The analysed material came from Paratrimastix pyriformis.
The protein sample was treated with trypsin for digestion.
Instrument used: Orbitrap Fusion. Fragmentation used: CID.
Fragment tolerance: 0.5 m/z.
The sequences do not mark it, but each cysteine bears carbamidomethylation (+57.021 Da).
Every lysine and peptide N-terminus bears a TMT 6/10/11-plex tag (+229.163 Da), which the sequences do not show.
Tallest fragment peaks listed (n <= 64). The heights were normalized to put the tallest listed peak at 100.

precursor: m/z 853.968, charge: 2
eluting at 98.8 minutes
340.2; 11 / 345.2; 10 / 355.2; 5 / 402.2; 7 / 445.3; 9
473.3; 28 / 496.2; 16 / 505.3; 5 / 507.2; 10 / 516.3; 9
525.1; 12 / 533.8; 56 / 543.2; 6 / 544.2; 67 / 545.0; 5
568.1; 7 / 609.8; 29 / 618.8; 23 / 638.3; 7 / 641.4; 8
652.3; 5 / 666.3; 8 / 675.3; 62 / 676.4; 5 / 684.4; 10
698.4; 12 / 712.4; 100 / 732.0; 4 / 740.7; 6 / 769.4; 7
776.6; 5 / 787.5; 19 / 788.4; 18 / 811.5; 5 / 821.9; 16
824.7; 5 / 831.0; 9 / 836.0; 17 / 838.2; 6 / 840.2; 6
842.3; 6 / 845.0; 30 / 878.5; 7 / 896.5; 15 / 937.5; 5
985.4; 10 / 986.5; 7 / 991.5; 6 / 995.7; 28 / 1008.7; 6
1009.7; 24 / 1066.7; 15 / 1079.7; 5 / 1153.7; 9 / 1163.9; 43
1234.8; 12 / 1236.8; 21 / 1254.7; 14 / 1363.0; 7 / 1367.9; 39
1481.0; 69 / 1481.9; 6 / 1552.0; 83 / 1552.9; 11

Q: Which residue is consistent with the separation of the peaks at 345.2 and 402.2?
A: The two peaks differ by 57.0; this matches glycine (G), residue mass 57.0.

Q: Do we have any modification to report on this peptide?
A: None to report.

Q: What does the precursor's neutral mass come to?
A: Subtract 1.00728 from the m/z and multiply the result by 2: 1705.921 Da.

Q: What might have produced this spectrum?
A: DGAAPAPSLGSTIIAH
Confidence in the match: firm, 99%

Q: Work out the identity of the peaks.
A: y_3 at 340.2 | b_1 at 345.2 | b_2 at 402.2 | a_3 at 445.3 | b_3 at 473.3 | a_4 at 516.3 | y_11-H2O 2+ at 525.1 | y_11 2+ at 533.8 | b_4 at 544.2 | b_4 isotope at 545.0 | b_5 or y_6 at 641.4 | a_6 at 684.4 | y_7 at 698.4 | b_6 at 712.4 | y_8 at 811.5 | parent-H2O 2+ at 845.0 | b_8-H2O at 878.5 | b_8 at 896.5 | b_9-H2O at 991.5 | y_10 at 995.7 | b_9 at 1009.7 | y_11 or b_10 at 1066.7 | b_11 at 1153.7 | y_12 at 1163.9 | y_13 at 1234.8 | b_12-H2O at 1236.8 | b_12 at 1254.7 | y_15 at 1363.0 | b_13 at 1367.9 | b_14 at 1481.0 | b_14 isotope at 1481.9 | b_15 at 1552.0 | b_15 isotope at 1552.9